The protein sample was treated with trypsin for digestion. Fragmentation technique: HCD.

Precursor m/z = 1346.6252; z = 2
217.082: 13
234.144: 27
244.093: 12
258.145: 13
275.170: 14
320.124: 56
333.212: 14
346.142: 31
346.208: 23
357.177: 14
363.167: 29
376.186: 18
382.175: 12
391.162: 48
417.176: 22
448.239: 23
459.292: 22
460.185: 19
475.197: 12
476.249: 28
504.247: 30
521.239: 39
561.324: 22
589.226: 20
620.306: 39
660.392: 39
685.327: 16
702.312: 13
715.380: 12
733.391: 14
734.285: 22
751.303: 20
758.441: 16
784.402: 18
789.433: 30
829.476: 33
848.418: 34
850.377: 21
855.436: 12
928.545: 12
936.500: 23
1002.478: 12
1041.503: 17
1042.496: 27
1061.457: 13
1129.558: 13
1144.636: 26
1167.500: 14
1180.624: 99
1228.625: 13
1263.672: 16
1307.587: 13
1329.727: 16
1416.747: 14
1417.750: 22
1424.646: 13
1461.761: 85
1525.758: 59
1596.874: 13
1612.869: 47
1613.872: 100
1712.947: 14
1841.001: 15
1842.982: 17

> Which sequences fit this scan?
FGDAISEFDANPTM(ox)PFFEVLDVSK (prob. 99%)

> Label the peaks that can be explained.
234.144 = y2; 244.093 = int GDA; 320.124 = b3; 333.212 = y3; 346.142 = int PTM(ox); 357.177 = int GDAI; 363.167 = a4; 376.186 = int FEV; 391.162 = b4; 448.239 = y4; 460.185 = int NPTM(ox); 476.249 = a5; 504.247 = b5; 521.239 = int PFFE; 561.324 = y5; 620.306 = int PFFEV; 660.392 = y6; 702.312 = b7-18; 733.391 = int PFFEVL; 789.433 = y7; 936.500 = y8; 1042.496 = y18-18^2+; 1167.500 = b11; 1180.624 = y10; 1461.761 = y13-64; 1525.758 = y13

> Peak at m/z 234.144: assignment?
The peak at m/z 234.144 belongs to y2, i.e. the last 2 residues (SK), charge 1+.

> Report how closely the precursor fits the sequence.
-2.1 ppm, based on a calculated m/z of 1346.6280.

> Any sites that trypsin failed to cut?
Missed sites: 0.

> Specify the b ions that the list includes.
b3, b4, b5 and b11.